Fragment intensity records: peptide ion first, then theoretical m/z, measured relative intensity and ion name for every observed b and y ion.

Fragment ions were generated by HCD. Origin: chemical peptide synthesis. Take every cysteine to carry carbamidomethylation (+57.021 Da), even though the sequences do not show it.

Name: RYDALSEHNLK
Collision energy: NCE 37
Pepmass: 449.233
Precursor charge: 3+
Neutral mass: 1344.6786
idx peak_mz int annotation
1 147.113 110 y1
2 256.153 40 y4^2+
3 260.197 30 y2
4 320.172 60 b2
5 364.190 20 y6^2+
6 374.240 120 y3
7 435.199 999 b3
8 486.730 70 b8^2+
9 506.236 689 b4
10 511.299 130 y4
11 543.752 40 b9^2+
12 619.320 120 b5
13 640.341 40 y5
14 706.352 50 b6
15 727.373 140 y6
16 835.394 150 b7

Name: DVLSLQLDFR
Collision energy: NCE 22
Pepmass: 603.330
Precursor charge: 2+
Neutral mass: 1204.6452
idx peak_mz int annotation
1 175.119 100 y1
2 215.103 749 b2
3 322.187 200 y2
4 328.187 400 b3
5 396.224 70 y6^2+
6 415.219 240 b4
7 437.214 200 y3
8 439.740 30 y7^2+
9 496.282 959 y8^2+
10 528.303 70 b5
11 545.816 20 y9^2+
12 550.298 280 y4
13 656.361 70 b6
14 678.357 599 y5
15 769.445 70 b7
16 791.441 400 y6
17 878.473 999 y7
18 884.472 30 b8
19 991.557 490 y8
20 1031.541 10 b9

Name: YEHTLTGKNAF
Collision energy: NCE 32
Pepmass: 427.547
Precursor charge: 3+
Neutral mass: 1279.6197
idx peak_mz int annotation
1 166.086 999 y1
2 215.590 40 b3^2+
3 237.123 170 y2
4 240.134 30 y4^2+
5 266.114 100 b4^2+
6 293.113 50 b2
7 319.169 80 y6^2+
8 351.166 110 y3
9 373.179 30 b6^2+
10 430.172 689 b3
11 465.738 40 b8^2+
12 479.261 220 y4
13 494.764 80 y9^2+
14 522.759 50 b9^2+
15 531.220 579 b4
16 536.283 699 y5
17 558.278 50 b10^2+
18 559.285 80 y10^2+
19 637.330 509 y6
20 644.304 110 b5
21 745.352 50 b6
22 750.414 100 y7
23 802.373 70 b7
24 851.462 80 y8
25 930.468 40 b8

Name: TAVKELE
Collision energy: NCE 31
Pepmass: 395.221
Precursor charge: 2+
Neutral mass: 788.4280
idx peak_mz int annotation
1 148.060 909 y1
2 173.092 999 b2
3 261.145 130 y2
4 390.187 110 y3
5 518.282 869 y4
6 529.298 320 b5
7 617.350 919 y5
8 642.382 110 b6
9 688.388 250 y6